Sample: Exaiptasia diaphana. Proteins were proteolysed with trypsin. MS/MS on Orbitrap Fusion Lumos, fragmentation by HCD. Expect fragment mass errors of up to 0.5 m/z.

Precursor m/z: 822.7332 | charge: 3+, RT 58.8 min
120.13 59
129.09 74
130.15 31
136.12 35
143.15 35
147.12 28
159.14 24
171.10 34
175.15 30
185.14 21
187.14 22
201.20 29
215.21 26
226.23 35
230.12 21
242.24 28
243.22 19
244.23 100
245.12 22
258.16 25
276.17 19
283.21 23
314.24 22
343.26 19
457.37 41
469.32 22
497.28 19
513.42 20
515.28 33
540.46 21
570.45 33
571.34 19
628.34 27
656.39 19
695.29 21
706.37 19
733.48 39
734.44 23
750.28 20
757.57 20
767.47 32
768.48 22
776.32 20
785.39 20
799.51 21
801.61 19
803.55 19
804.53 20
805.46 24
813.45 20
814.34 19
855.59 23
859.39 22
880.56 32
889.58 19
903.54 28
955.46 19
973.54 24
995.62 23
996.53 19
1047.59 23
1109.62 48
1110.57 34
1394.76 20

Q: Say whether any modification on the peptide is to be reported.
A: No, none to report.

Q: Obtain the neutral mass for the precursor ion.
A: From (m/z − 1.00728) × 3 we get 2465.178 Da.

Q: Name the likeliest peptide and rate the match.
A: VASGTGGGSQGNVDGLNDFYLGGVPK (near certain, 99%)

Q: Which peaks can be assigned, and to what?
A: y1 (147.12), y2 (244.23), y3 (343.26), y5 (457.37), y6 (570.45), y7 (733.48), y8 (880.56), y9 (995.62), y10 (1109.62), y13 (1394.76), y15^2+ (804.53), b2 (171.10), b3 (258.16), b11 (859.39), b12 (973.54), y1-H2O (129.09), y2-H2O (226.23), b9-H2O (656.39), b12-H2O (955.46), a2 (143.15), a3 (230.12), imm. F (120.13), imm. Y (136.12), y7 13C (734.44), y10 13C (1110.57)

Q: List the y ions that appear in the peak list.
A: y1, y2, y3, y5, y6, y7, y8, y9, y10, y13 and y15.